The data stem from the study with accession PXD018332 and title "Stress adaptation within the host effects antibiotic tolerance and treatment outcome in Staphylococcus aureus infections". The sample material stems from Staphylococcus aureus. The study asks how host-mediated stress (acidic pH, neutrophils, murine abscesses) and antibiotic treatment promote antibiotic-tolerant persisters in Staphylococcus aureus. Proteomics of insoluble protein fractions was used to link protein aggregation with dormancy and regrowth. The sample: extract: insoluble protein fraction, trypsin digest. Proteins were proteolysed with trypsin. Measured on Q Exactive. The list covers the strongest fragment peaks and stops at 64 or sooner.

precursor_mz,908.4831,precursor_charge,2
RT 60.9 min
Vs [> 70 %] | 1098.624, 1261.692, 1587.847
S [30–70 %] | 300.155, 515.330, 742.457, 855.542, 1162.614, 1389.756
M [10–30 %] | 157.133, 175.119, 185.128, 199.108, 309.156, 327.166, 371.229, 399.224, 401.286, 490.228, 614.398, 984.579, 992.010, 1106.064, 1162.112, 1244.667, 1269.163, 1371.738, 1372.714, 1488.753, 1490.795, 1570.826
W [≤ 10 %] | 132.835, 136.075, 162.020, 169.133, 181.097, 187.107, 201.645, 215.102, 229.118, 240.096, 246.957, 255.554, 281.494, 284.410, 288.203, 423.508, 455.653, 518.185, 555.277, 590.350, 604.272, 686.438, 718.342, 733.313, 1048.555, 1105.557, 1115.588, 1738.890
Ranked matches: {"IDPTQYNELQVNLIR": "near certain"}
Calculated mass: 1814.9527 Da; Precursor mass error: -0.6 ppm; Share of listed intensity explained: 68%; Source protein: Histidine ammonia-lyase (hutH, P64415); Neutral mass: 1814.952 Da
Fragment ions:
- 136.075: imm. Y
- 175.119: y1
- 181.097: internal-PT-H2O
- 199.108: internal-PT
- 229.118: b2
- 288.203: y2
- 309.156: internal-PTQ-H2O
- 327.166: internal-PTQ
- 401.286: y3
- 490.228: internal-PTQY
- 515.330: y4
- 555.277: b5
- 604.272: internal-PTQYN
- 614.398: y5
- 718.342: b6
- 733.313: internal-PTQYNE
- 742.457: y6
- 855.542: y7
- 984.579: y8
- 1098.624: y9
- 1244.667: y10-NH3
- 1261.692: y10
- 1371.738: y11-H2O
- 1372.714: y11-NH3
- 1389.756: y11
- 1490.795: y12
- 1570.826: y13-NH3
- 1587.847: y13
Likely interfering peptide: AIDVLDITAAHLSAQSPAVDKVETEK/3 at m/z 907.81, with b2 185.128, b3 300.155, b4 399.224, y10 1115.588, y14 1488.753, y16 1738.890